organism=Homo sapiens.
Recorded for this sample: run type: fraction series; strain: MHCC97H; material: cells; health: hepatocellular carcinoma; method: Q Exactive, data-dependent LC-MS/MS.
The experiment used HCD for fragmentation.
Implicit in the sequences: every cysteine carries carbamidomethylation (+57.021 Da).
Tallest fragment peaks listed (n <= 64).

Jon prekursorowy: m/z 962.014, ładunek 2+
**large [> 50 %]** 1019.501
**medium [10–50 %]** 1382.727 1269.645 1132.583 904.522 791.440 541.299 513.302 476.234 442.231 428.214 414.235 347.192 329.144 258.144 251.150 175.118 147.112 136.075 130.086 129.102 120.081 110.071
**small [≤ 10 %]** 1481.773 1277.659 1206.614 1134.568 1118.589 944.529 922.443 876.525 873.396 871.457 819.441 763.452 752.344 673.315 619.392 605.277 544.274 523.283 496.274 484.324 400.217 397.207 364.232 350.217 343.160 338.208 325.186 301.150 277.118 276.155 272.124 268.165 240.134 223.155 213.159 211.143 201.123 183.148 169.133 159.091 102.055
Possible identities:
  IGN[+0.9840]GVVIHLPGLFEEAEK [firm]
PTMs: deamidation on N3; Chemical formula: C88H139N21O27; Theoretical neutral mass: 1922.0149 Da; Cleavages seen: 14 of 17; Stretches of unproven order: I1-N3, G11-L12
Interpreted peaks:
102.055: immonium E
110.071: immonium H
120.081: immonium F
129.102: y1-H2O
130.086: y1-NH3
147.112: y1
183.148: int. LP-CO
211.143: int. LP
213.159: int. VI
223.155: int. IH-CO
251.150: int. IH
258.144: a3
268.165: int. LPG
272.124: int. N[+0.9840]GV
276.155: y2
277.118: int. FE
329.144: int. GN[+0.9840]GV
343.160: b4
347.192: y3
350.217: int. VIH
364.232: int. IHL
414.235: a5
442.231: b5
476.234: y4
513.302: a6
523.283: b6-H2O
541.299: b6
544.274: int. PGLFE
605.277: y5
673.315: int. PGLFEE
752.344: y6
791.440: b8
819.441: y15++
876.525: a9
904.522: b9
922.443: y8
1019.501: y9
1132.583: y10
1269.645: y11
1382.727: y12